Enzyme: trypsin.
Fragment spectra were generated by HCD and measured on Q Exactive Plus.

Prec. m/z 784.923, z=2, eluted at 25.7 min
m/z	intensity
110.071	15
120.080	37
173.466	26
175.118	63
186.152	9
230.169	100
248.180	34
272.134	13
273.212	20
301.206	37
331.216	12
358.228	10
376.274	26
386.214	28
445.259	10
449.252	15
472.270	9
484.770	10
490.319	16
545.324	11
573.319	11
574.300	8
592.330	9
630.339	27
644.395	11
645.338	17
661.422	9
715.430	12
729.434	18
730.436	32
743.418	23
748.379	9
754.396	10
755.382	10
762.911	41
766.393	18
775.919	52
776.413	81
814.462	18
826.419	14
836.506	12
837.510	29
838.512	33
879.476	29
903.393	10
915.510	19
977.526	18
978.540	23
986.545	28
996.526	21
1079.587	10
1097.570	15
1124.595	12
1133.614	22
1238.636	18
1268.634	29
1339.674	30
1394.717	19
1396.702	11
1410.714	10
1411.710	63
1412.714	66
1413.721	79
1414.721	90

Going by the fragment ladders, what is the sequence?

The precursor m/z of 784.923 at charge 2+ translates to a neutral mass of 1567.831 Da.

y series, read from the C-terminus, starting from water plus a proton (19.018):
y1 175.118: +156.100 = R
y(n) 755.382: +580.264 = a gap of unknown composition
y(n) 826.419: +71.037 = A
y(n) 996.526: +170.107 = perhaps A + V, or G + L/I (order unknown)
y(n) 1097.570: +101.044 = T
y(n) 1268.634: +171.064 = perhaps G + N (order unknown)
Remaining mass between the last y ion and MH+: 300.20 = A with the terminal +229.16

The b ladder begins at 1.007 (a proton) and is read from the N-terminus:
b1 301.206: +300.199 = A with the terminal +229.16
b2 358.228: +57.022 = G
b3 472.270: +114.042 = N
b4 573.319: +101.049 = T
b5 630.339: +57.020 = G
b6 743.418: +113.079 = L/I
b7 814.462: +71.044 = A
b8 915.510: +101.048 = T
b9 986.545: +71.035 = A
b10 1133.614: +147.069 = F
b12 1394.717: +261.103 = perhaps F + N (order unknown)
Taking water and the last b ion from MH+ leaves 156.11 = R

So far the sequence reads (tmt)-AGNTGLATAF(261.103 Da)R, with masses in place of the unread parts. L stands for leucine or isoleucine, which have the same mass.

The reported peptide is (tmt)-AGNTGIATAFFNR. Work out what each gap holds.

The gap of 261.103 is FN, calculated 261.111.
Its calculated mass is 1567.831 Da, and the precursor gives 1567.831.

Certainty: firm, 99%
Explained peaks: 120.08 = imm(F), 175.12 = y_1, 230.17 = whole tag, 272.13 = y_2-NH3, 273.21 = a_1, 301.21 = b_1, 358.23 = b_2, 472.27 = b_3, 545.32 = a_4, 573.32 = b_4, 630.34 = b_5, 715.43 = a_6, 743.42 = b_6, 755.38 = y_6, 775.92 = parent-H2O²⁺, 776.41 = parent-NH3²⁺, 814.46 = b_7, 826.42 = y_7, 915.51 = b_8, 986.55 = b_9, 996.53 = y_9, 1097.57 = y_10, 1133.61 = b_10, 1268.63 = y_12, 1394.72 = b_12